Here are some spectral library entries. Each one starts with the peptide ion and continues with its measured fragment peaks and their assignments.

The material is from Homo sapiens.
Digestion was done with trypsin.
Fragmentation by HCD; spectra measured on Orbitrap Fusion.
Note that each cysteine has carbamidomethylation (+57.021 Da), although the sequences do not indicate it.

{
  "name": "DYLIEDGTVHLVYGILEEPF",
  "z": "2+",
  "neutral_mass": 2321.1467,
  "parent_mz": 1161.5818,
  "mzs": [263.14, 634.31, 392.18, 1355.68, 1030.52, 967.48, 1688.85, 804.41, 1518.75, 372.18, 965.99, 521.22, 844.93, 542.28, 705.35, 374.17, 901.98, 173.49, 901.47, 166.09, 788.39, 505.27, 715.47, 1021.51, 503.21, 1575.77, 1256.62, 1801.94, 616.30, 1153.08, 1930.98, 988.47, 747.39, 243.13, 973.97, 831.44, 259.09, 1016.52, 279.10, 749.33],
  "intensities": [100, 34, 20, 18, 17, 17, 12, 9, 9, 8, 8, 7, 7, 7, 6, 5, 5, 5, 4, 4, 4, 3, 3, 3, 2, 2, 2, 2, 2, 2, 2, 2, 2, 2, 2, 2, 2, 1, 1, 1],
  "ann": ["y2", "b5", "b3", "b12", "b18++", "y8", "b15", "y7", "b13", "internal LEE", "b17++", "y4", "b15++", "", "", "b3-H2O", "b16++ isotope", "", "b16++", "y1", "b14++", "b4", "", "b18-H2O++", "y4-H2O", "b14", "b11", "b16", "b5-H2O", "", "b17", "b9-H2O", "y6", "internal IE", "", "", "internal EE", "", "b2", "b6"]
}
Match confidence: confident